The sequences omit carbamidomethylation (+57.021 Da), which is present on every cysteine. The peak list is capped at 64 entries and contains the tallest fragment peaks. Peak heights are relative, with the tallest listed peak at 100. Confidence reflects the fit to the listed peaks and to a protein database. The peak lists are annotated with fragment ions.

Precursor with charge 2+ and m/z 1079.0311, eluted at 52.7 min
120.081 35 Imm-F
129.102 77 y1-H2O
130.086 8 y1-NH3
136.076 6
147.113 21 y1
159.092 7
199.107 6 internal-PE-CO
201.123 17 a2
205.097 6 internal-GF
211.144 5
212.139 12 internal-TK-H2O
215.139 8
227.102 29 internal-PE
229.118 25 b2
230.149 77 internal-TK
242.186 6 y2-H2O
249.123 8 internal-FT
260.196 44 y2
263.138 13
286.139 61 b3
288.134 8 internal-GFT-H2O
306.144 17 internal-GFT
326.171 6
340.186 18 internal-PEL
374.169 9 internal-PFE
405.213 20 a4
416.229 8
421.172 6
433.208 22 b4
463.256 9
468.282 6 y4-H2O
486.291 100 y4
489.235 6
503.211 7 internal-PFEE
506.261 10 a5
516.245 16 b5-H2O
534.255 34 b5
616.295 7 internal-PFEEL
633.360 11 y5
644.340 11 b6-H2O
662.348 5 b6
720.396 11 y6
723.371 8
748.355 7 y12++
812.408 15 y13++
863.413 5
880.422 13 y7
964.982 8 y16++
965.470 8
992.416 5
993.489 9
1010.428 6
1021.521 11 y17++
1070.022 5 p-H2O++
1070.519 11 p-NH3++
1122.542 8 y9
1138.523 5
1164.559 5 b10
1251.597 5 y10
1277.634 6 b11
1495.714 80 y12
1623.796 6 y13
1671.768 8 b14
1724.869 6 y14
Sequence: DLGFTKPFEELCSFPELK (prob. 99%)
Mods: only the fixed ones
Formula: C100H149N21O30S
Protein: Long chain acyl-CoA synthetase 1 (LACS1, O22898)
Organism: Arabidopsis thaliana
Order taken from the database: P7-F8, P15-E16

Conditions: Organism: Arabidopsis thaliana. The sample: material: anthers; time: flower stage 12-15; genotype: QQS overexpression (35S:QQS-Flag); extract: anti-FLAG immunoprecipitation. Enzymatic digestion was performed using trypsin. Fragmentation by HCD; spectra measured on LTQ.